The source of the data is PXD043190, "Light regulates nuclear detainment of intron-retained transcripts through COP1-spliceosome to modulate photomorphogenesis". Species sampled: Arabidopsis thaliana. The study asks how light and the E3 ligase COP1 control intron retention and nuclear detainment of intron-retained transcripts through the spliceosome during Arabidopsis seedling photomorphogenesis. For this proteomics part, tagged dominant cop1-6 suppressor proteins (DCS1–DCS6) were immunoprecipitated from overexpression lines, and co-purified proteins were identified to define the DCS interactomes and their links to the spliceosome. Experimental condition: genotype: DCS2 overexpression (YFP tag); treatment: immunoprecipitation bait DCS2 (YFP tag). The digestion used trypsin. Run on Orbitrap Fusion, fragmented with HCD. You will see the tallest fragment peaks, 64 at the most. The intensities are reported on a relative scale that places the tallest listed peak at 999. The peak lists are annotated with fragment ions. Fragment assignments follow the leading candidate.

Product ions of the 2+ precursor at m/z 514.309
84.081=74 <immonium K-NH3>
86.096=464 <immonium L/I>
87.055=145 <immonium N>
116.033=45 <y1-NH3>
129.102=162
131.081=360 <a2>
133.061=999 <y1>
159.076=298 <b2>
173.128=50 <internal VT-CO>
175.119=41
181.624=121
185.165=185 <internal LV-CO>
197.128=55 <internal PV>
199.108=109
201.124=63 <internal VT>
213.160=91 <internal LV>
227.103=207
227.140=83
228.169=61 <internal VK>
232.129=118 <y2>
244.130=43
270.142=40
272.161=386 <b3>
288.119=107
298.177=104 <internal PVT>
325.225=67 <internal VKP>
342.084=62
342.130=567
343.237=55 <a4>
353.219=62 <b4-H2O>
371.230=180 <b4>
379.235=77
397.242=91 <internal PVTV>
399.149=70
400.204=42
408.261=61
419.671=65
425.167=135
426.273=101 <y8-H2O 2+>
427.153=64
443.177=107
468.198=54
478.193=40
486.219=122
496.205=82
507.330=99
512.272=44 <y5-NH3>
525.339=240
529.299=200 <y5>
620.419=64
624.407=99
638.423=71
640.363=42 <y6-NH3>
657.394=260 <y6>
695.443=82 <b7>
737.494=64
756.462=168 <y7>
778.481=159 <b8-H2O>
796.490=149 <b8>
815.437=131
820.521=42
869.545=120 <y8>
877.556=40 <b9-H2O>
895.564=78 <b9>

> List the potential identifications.
SALVKPVTVN
Estimated confidence: secure, 99%
Competing matches: none

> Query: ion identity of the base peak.
m/z 133.061: y1, the last residue (N), charge 1+.

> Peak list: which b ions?
b2, b3, b4, b7, b8 and b9.

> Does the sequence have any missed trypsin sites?
Missed sites: 0.